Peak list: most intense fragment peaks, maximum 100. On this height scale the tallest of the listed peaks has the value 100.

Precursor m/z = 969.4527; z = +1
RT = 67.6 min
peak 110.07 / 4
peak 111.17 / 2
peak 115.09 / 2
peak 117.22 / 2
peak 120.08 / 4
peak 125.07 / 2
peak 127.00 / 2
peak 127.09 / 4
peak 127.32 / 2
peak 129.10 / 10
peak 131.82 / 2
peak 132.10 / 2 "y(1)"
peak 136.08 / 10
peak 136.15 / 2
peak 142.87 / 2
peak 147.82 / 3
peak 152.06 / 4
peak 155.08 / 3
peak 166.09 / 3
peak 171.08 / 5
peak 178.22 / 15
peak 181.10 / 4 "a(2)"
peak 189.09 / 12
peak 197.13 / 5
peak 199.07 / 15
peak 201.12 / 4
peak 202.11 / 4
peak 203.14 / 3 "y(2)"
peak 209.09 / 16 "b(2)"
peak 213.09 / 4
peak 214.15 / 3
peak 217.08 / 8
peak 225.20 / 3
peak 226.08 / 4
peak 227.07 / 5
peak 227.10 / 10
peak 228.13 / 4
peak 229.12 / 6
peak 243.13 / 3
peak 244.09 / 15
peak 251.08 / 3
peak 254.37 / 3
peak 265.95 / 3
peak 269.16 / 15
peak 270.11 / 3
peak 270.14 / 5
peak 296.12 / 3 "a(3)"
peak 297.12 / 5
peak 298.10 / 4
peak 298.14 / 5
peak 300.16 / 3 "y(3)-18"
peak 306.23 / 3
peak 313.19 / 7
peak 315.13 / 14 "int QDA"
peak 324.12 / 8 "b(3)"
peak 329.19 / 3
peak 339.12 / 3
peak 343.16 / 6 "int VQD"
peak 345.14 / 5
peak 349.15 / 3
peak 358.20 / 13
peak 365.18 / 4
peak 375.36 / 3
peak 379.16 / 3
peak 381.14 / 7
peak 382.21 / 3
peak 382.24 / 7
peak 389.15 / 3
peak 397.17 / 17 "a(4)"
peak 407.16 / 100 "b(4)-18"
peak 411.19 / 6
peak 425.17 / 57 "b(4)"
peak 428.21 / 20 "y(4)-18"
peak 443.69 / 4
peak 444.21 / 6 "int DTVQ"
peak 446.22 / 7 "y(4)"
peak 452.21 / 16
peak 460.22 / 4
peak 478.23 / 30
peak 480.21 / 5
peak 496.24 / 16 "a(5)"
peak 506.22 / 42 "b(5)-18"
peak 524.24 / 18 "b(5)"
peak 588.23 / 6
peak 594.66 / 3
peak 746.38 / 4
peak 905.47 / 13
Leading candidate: (pyro)-QPDTVQDAL
Confidence: confident
Modifications: cyclisation to pyroglutamate on the N-terminus
Theoretical neutral mass: 968.4451 Da
Cleavages seen: 6 of 8
Protein: Tyrosine-protein phosphatase non-receptor type 23 (PTPN23, Q9H3S7)
Protein's organism: Homo sapiens
Precursor neutral mass: 968.445 Da

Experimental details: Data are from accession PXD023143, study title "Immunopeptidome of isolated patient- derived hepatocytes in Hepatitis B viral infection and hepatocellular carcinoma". The sample is from Homo sapiens. HLA-I immunoprecipitation from isolated hepatocytes; peptides eluted with 0.15% TFA, 10 kDa filtered, C18/HLB desalted; nanoLC (50 cm C18, 2 h gradient) on Orbitrap Fusion Lumos, positive mode, DDA with HCD fragmentation. Sample conditions: extract: HLA-I bound peptides (immunoprecipitation). No protease was used to prepare these peptides. Recorded with HCD fragmentation (instrument: Orbitrap Fusion Lumos).